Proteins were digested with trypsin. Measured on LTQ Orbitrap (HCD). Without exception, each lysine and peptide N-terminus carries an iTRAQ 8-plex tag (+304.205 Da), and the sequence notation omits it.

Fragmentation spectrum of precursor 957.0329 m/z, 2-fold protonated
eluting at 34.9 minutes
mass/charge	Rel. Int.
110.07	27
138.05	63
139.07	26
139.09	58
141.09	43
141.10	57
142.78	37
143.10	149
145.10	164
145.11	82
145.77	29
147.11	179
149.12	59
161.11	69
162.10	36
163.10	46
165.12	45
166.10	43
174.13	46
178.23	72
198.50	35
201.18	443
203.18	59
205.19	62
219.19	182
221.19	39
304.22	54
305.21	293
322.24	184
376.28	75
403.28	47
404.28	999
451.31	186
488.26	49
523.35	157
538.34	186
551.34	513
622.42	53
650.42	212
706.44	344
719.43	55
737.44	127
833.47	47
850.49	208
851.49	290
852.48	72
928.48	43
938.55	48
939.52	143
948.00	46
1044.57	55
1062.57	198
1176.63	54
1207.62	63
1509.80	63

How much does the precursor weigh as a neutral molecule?
That works out to 1912.051 Da: (m/z − 1.00728) × 2.

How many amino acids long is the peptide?
13 amino acid residues.

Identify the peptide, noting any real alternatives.
* VFVSNPDGSPASK, probability 99%

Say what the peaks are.
cleaved tag at 305.21, a1 at 376.28, b1 at 404.28, y1 at 451.31, a2 at 523.35, y2 at 538.34, b2 at 551.34, a3 at 622.42, b3 at 650.42, y4 at 706.44, b4-H2O at 719.43, b4 at 737.44, b5-H2O at 833.47, y6 at 850.49, b5 at 851.49, p-H2O 2+ at 948.00, y8-H2O at 1044.57, y8 at 1062.57, b9 at 1207.62, y12 at 1509.80